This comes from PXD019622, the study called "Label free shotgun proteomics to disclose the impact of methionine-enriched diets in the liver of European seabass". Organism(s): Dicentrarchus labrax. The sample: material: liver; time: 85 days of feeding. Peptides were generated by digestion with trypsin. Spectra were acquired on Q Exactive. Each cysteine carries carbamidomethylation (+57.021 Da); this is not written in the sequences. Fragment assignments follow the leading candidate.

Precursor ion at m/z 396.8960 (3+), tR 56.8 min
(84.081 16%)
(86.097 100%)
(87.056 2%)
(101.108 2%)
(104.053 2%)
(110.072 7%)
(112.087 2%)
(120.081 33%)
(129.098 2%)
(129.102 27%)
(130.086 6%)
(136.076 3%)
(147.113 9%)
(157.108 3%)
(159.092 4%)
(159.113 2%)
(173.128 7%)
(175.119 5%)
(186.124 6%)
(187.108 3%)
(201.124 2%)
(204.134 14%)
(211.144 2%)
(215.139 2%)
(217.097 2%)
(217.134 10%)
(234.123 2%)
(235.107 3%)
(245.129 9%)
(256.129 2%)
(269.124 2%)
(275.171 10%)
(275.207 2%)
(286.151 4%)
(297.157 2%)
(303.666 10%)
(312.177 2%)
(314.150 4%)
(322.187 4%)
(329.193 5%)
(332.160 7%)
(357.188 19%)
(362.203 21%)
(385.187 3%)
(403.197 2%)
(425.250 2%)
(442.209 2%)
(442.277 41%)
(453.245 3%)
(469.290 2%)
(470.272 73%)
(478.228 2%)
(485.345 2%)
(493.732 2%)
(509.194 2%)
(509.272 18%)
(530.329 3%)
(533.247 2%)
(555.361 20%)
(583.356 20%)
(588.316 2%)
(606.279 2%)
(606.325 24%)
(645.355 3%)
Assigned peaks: 147.113 [y1], 204.134 [y2], 275.171 [y3], 362.203 [y4], 509.272 [y5], 606.325 [y6], 303.666 [y6^2+], 286.151 [b2], 357.188 [b3], 470.272 [b4], 583.356 [b5], 129.102 [y1-18], 130.086 [y1-17], 186.124 [y2-18], 187.108 [y2-17], 588.316 [y6-18], 269.124 [b2-17], 453.245 [b4-17], 329.193 [a3], 442.277 [a4], 555.361 [a5], 211.144 [internal-LP], 217.097 [internal-FS-18], 217.134 [internal-PF-28], 235.107 [internal-FS], 245.129 [internal-PF], 314.150 [internal-PFS-18], 332.160 [internal-PFS], 403.197 [internal-PFSA], 84.081 [imm K-17], 86.097 [imm L/I], 101.108 [imm K], 112.087 [imm R-17], 120.081 [imm F]
Peptide: REALLPFSAGK (prob. 99%)
Modifications: none; Calculated monoisotopic mass: 1187.6663 Da; Precursor error: -0.1 ppm; Share of listed intensity explained: 87%; Taxon: Dicentrarchus labrax; Observed mass: 1187.666 Da